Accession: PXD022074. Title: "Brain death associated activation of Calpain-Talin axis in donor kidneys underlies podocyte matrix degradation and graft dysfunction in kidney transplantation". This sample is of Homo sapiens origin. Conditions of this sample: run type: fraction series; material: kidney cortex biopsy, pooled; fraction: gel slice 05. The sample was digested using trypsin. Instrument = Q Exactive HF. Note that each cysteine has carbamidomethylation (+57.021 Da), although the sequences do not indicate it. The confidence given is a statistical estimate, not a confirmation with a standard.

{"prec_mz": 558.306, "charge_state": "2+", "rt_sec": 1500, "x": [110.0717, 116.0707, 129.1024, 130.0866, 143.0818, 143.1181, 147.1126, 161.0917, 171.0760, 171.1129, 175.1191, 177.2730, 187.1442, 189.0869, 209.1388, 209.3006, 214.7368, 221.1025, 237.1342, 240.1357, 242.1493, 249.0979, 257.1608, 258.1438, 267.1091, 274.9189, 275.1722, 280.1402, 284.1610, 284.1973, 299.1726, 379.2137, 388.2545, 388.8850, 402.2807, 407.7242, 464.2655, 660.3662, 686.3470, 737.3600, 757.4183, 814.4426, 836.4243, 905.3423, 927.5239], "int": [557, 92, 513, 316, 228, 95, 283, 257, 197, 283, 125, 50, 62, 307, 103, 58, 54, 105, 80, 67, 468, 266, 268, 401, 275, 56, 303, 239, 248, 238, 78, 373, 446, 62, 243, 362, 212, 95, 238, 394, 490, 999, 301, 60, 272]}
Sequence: STLGPEEVRK
Reliability: 0.99
Modifications: none | Theoretical neutral mass: 1114.5982 Da | Share of listed intensity explained: 49% | Bond coverage: 6 of 9 | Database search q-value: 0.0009 | Measured neutral mass: 1114.597 Da
Annotation: y1-H2O 129.1024, y1-NH3 130.0866, int LG-CO 143.1181, y1 147.1126, a2 161.0917, b2-H2O 171.0760, int LG 171.1129, b2 189.0869, b3-H2O 284.1610, y6++ 379.2137, y3 402.2807, y7++ 407.7242, y8++ 464.2655, y5 660.3662, y6 757.4183, y7 814.4426, y8 927.5239